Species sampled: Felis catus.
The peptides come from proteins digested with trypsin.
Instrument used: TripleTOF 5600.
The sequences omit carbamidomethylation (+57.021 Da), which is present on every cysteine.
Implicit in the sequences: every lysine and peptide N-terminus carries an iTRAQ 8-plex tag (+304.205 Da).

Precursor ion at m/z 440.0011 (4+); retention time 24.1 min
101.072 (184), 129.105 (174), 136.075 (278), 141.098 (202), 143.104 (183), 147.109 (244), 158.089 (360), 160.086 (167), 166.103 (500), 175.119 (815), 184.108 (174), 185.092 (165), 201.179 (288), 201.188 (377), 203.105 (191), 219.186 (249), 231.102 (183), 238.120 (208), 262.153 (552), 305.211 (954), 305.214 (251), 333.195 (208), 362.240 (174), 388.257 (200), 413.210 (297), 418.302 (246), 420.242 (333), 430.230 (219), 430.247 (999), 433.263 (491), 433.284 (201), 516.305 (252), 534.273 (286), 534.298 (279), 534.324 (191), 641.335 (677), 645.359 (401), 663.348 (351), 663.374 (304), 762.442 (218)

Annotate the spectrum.
immonium Q	101.072
y1	175.119
tag ion	305.214
y3	333.195
y4-NH3	413.210
y4	430.247
b1	433.263
b2-H2O	516.305
b2	534.324
y6	641.335
b3-H2O	645.359
b3	663.374
b4	762.442

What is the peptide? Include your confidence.
QTEVLLQPNPSAR (confidence 99%)

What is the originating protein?
BAR domain-containing protein (SH3GLB2, A0ABI8AJJ3), residues 59 to 71.

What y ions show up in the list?
y1, y3, y4 and y6.